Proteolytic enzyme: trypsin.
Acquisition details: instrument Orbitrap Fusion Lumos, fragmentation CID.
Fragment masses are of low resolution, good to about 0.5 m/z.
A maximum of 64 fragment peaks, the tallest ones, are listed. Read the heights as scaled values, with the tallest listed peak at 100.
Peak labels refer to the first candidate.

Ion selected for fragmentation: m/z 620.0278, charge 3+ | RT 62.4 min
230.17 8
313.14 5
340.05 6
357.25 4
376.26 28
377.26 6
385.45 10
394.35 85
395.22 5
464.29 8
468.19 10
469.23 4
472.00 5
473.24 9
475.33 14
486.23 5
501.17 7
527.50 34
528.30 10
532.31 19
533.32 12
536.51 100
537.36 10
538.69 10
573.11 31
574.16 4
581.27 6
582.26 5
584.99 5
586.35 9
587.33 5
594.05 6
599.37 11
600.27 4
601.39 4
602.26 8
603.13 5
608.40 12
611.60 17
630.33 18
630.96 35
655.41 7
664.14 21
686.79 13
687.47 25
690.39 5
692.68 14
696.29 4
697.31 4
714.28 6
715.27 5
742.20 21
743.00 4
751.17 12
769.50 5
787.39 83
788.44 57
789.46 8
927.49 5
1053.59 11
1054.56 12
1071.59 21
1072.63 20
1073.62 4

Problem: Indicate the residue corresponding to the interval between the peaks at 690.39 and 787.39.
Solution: A residue mass of 97.05, that of proline (P), matches the observed gap of 97.00.

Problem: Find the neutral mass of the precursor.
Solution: The value is 1857.062 Da, the product of (m/z − 1.00728) and 3.

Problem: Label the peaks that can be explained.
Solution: 376.26: y1, 475.33: y2, 532.31: y3, 690.39: y5, 787.39: y6, 394.35: y6 2+, 573.11: y7 2+, 630.33: y8 2+, 686.79: y9 2+, 751.17: y10 2+, 538.69: y11 3+, 486.23: b4, 599.37: b5, 714.28: b6, 1071.59: b7, 536.51: b7 2+, 584.99: b8 2+, 664.14: b10 2+, 692.68: b11 2+, 602.26: y4-NH3, 769.50: y6-H2O, 385.45: y6-H2O 2+, 340.05: b3-H2O, 468.19: b4-H2O, 581.27: b5-H2O, 696.29: b6-H2O, 1053.59: b7-H2O, 1054.56: b7-NH3, 527.50: b7-H2O 2+, 742.20: b12 2+ or y10-H2O 2+, 377.26: y1 isotope, 600.27: b5 isotope

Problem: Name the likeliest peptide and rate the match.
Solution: EDLQLDK(tmt)PASGVK(tmt)
How sure: confident, 99%
Next best: none close

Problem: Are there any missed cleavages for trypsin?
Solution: No site was missed.